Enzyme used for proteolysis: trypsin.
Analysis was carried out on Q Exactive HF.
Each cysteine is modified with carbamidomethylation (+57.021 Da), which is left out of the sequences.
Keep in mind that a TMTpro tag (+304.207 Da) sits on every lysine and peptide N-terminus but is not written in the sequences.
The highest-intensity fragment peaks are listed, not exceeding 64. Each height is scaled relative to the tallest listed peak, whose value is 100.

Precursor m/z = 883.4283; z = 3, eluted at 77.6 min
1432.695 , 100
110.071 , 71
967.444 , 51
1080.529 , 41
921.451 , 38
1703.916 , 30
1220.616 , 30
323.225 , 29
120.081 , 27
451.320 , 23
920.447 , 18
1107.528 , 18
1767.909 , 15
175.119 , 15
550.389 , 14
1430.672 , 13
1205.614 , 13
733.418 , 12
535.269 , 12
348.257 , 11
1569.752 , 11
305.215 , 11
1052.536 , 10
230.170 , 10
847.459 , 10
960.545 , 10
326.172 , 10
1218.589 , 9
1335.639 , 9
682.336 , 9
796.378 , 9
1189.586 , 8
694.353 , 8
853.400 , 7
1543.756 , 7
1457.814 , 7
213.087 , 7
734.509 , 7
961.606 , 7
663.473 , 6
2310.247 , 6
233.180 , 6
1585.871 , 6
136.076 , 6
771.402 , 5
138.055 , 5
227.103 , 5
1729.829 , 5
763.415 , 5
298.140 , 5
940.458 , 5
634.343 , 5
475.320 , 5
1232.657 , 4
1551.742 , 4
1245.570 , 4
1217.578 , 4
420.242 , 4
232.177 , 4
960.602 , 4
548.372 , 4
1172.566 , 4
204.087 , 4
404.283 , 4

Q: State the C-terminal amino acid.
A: Arginine, written R.

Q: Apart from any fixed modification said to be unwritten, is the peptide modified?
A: No, there is none to report.

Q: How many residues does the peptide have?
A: Peptide length = 20 residues.

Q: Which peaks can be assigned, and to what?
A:
- 175.119: y1 +R
- 694.353: y6
- 920.447: y8 +PE
- 420.242: b1 +D
- 535.269: b2 +D
- 682.336: b3 +F
- 796.378: b4 +N
- 853.400: b5 +G
- 967.444: b6 +N
- 1080.529: b7 +L
- 1217.578: b8 +H
- 1052.536: a7
- 1189.586: a8
- 326.172: internal PDL
- 110.071: H immonium
- 120.081: F immonium
- 136.076: Y immonium
- 305.215: intact tag

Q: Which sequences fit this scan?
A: DDFNGNLHPDLWPEVYGAER [0.99]